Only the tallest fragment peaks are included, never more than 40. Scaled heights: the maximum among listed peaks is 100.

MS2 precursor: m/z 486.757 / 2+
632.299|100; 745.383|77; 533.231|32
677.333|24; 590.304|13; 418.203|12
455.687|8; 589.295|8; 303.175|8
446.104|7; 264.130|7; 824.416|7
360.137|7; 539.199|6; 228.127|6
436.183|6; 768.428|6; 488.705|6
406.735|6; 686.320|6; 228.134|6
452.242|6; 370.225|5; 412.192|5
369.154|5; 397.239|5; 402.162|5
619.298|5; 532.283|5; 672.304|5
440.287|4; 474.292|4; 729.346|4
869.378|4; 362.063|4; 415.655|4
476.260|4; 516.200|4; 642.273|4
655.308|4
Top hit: GAVLVDDAGR
How sure: 0.99
Other candidates: -
Modified residues: none; Calculated monoisotopic mass: 971.5036 Da; Matched intensity: 55%; Cleavage: one end was not made by the enzyme; Order not shown by the fragments: G1-V3, A8-R10
Ion assignments:
b3: 228.134
y3: 303.175
y4: 418.203
b5: 440.287
y5-NH3: 516.200
y5: 533.231
y6: 632.299
y7: 745.383

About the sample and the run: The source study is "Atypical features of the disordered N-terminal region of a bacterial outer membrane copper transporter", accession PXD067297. Origin (species): Caulobacter vibrioides NA1000. Cleavage enzyme: trypsin. Data acquired on timsTOF Pro.